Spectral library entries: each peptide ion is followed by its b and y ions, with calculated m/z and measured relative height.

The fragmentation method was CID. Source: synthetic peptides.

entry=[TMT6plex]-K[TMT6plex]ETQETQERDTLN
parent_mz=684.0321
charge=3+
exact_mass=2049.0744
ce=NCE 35
idx|M/Z|relative abundance|assignment
1|716.471|999|b2
2|537.813|906|b5^2
3|652.367|758|b7^2
4|959.518|592|b12^2
5|358.739|555|b2^2
6|473.292|407|b4^2
7|587.428|388|b1
8|588.337|388|b6^2
9|902.976|351|b11^2
10|945.577|333|b4
11|976.469|278|y8
12|618.321|259|y5
13|409.263|240|b3^2
14|875.422|111|y7
15|1105.512|111|y9
16|294.218|92|b1^2
17|747.363|92|y6
18|852.452|92|b10^2
19|1334.618|92|y11
20|617.289|74|y10^2
21|817.518|55|b3
22|1074.620|55|b5
23|1233.571|55|y10
24|794.938|37|b9^2
25|1175.667|37|b6
26|1463.661|37|y12
27|488.738|19|y8^2
28|667.813|19|y11^2

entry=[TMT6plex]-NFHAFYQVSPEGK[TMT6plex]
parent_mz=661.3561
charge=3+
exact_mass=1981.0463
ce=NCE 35
idx|M/Z|relative abundance|assignment
1|569.288|999|b7^2
2|618.822|959|b8^2
3|746.425|549|y5
4|433.297|370|y2
5|505.258|180|b6^2
6|846.446|170|b5
7|845.493|150|y6
8|423.727|140|b5^2
9|642.345|140|y9^2
10|628.340|110|b3
11|330.200|100|y4^2
12|376.276|100|y1
13|562.340|100|y3
14|775.385|100|b11^2
15|491.282|90|b2
16|699.378|80|b4
17|350.192|70|b4^2
18|373.716|70|y5^2
19|1009.509|70|b6
20|803.896|50|b12^2
21|314.674|30|b3^2
22|973.552|30|y7
23|1137.568|30|b7
24|1236.636|30|b8
25|1323.668|30|b9
26|487.279|20|y7^2
27|710.864|20|b10^2
28|819.927|20|y12^2
29|344.213|10|b1
30|1136.615|10|y8

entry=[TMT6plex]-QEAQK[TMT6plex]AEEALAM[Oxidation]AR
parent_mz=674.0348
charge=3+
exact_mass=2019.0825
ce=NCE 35
idx|M/Z|relative abundance|assignment
1|622.356|999|b7^2
2|667.869|999|y10^2
3|722.396|999|b9^2
4|778.938|999|b10^2
5|522.316|500|b5^2
6|558.308|500|b3
7|686.367|500|b4
8|767.416|500|y12^2
9|814.456|500|b11^2

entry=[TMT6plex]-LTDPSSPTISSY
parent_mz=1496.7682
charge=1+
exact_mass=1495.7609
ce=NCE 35
idx|M/Z|relative abundance|assignment
1|559.329|999|b3
2|1141.630|480|b9
3|938.447|310|y9
4|830.446|300|b6
5|1028.546|210|b8
6|1228.662|210|b10
7|1315.694|160|b11
8|743.414|110|b5
9|667.330|70|y6
10|444.302|30|b2
11|754.362|20|y7
12|1053.474|20|y10
13|1154.521|20|y11
14|656.382|10|b4

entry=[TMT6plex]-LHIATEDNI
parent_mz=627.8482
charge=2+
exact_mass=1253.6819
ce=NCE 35
idx|M/Z|relative abundance|assignment
1|562.301|999|b8^2
2|505.279|160|b7^2
3|664.434|110|b4
4|593.397|80|b3
5|912.442|60|y8
6|480.313|50|b2
7|765.482|50|b5
8|343.254|40|b1
9|894.525|40|b6
10|1009.552|40|b7
11|447.766|30|b6^2
12|456.725|30|y8^2
13|591.262|30|y5
14|383.245|20|b5^2
15|662.299|20|y6
16|775.383|10|y7

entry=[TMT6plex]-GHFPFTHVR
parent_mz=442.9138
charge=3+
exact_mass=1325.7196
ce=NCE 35
idx|M/Z|relative abundance|assignment
1|378.711|999|y6^2
2|571.319|769|b3
3|424.251|609|b2
4|756.415|350|y6
5|512.294|340|y4
6|659.362|150|y5
7|286.163|130|b3^2
8|411.246|110|y3
9|408.224|90|b5^2
10|452.245|80|y7^2
11|527.277|80|b7^2
12|576.811|70|b8^2
13|334.690|60|b4^2
14|175.119|50|y1
15|287.192|50|b1
16|212.629|40|b2^2
17|274.187|40|y2
18|330.185|30|y5^2
19|256.651|20|y4^2
20|458.748|20|b6^2
21|206.127|10|y3^2
22|520.775|10|y8^2

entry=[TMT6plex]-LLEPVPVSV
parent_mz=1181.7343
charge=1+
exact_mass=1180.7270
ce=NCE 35
idx|M/Z|relative abundance|assignment
1|781.502|999|b5
2|585.381|879|b3
3|682.434|270|b4
4|456.338|220|b2
5|977.623|180|b7
6|401.239|90|y4
7|597.361|80|y6
8|343.254|70|b1
9|1064.655|50|b8
10|839.487|20|y8
11|878.555|20|b6

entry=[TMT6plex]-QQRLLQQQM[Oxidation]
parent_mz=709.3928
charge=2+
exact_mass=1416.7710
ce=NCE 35
idx|M/Z|relative abundance|assignment
1|626.870|999|b8^2
2|868.557|289|b5
3|996.615|289|b6
4|562.841|210|b7^2
5|1124.674|210|b7
6|642.388|184|b3
7|498.811|131|b6^2
8|663.313|131|y5
9|755.473|105|b4
10|358.229|79|b1
11|486.287|53|b2
12|550.229|53|y4
13|932.498|53|y7
14|1060.557|53|y8
15|1252.732|53|b8
16|294.112|26|y2
17|776.397|26|y6

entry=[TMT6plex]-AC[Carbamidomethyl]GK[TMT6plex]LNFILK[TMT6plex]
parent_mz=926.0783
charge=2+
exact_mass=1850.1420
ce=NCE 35
idx|M/Z|relative abundance|assignment
1|875.517|999|b4
2|376.276|704|y1
3|681.902|551|b8^2
4|863.555|551|y5
5|1362.797|500|b8
6|1475.881|474|b9
7|489.360|410|y2
8|775.978|410|y9^2
9|738.444|333|b9^2
10|695.963|282|y8^2
11|1249.713|282|b7
12|976.639|230|y6
13|602.444|205|y3
14|625.360|179|b7^2
15|749.512|179|y4
16|988.601|166|b5
17|1102.644|154|b6
18|551.826|128|b6^2
19|1550.949|128|y9
20|667.452|115|y7^2
21|1390.919|115|y8
22|488.823|77|y6^2
23|301.207|64|b1
24|1333.897|64|y7
25|461.238|51|b2

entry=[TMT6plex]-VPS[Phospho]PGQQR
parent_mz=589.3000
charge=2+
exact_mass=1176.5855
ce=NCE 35
idx|M/Z|relative abundance|assignment
1|329.239|999|b1
2|849.361|749|y7
3|752.309|280|y6
4|585.310|220|y5
5|303.178|80|y2
6|488.258|80|y4
7|875.423|80|b6
8|175.119|70|y1
9|431.236|70|y3
10|376.658|50|y6^2
11|747.364|40|b5
12|1003.481|40|b7
13|425.184|30|y7^2
14|426.291|30|b2
15|244.632|10|y4^2
16|593.290|10|b3

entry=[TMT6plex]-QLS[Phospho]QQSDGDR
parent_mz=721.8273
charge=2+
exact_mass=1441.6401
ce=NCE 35
idx|M/Z|relative abundance|assignment
1|347.167|999|y3
2|1096.487|589|b7
3|677.285|400|y6
4|805.344|400|y7
5|358.229|220|b1
6|471.313|220|b2
7|1268.536|200|b9
8|549.226|190|y5
9|894.428|130|b5
10|462.194|120|y4
11|972.342|110|y8
12|638.311|60|b3
13|1085.426|60|y9
14|1153.509|40|b8
15|981.460|30|b6
16|290.146|20|y2
17|486.675|20|y8^2
18|543.217|20|y9^2